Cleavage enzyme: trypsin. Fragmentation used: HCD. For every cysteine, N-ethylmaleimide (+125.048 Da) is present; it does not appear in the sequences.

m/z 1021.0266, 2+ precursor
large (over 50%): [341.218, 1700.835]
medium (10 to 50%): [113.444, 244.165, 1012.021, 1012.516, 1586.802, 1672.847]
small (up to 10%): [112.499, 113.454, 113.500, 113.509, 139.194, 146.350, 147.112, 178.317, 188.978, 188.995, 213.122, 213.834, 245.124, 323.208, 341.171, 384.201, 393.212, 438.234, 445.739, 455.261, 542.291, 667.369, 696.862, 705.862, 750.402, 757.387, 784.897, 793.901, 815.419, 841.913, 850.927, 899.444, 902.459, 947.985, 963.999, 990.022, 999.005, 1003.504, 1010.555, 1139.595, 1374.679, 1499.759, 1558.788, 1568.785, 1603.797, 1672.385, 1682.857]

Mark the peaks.
147.112 is y1; 244.165 is y2; 341.218 is y3; 455.261 is y4; 542.291 is y5; 815.419 is y8; 902.459 is y9; 1374.679 is y13; 667.369 is b6; 1010.555 is b9; 1139.595 is b10; 1499.759 is b14; 1586.802 is b15; 793.901 is b15²⁺; 1700.835 is b16; 850.927 is b16²⁺; 899.444 is b17²⁺; 947.985 is b18²⁺; 323.208 is y3-H2O; 438.234 is y4-NH3; 757.387 is y14-NH3²⁺; 963.999 is y18-NH3²⁺; 705.862 is b13-H2O²⁺; 1568.785 is b15-H2O; 784.897 is b15-H2O²⁺; 841.913 is b16-H2O²⁺; 1558.788 is a15; 1672.847 is a16; 1012.021 is precursor-H2O²⁺; 1012.516 is precursor-NH3²⁺

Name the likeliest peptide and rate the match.
- PAGWVRPFVESTTASNPPK, very strong, 99%

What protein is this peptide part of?
BY PROTMAP: gi|472587165|gb|EMS24664.1| zinc metalloprotease [Rhodosporidium toruloides NP11] gi|647394648|emb|CDR35881.1| RHTO0S01e09296g1_1 [Rhodosporidium toruloides] (FGENESH: predicted gene_2.470, A0A0K3CA83, Rhodotorula toruloides), residues 271 to 289 (shared; other genes: 1).

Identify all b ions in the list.
b6, b9, b10, b14, b15, b16, b17 and b18.

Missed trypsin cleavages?
Missed sites: 0.

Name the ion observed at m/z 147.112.
m/z 147.112 is due to y1, that is, the last residue (K), charge 1+.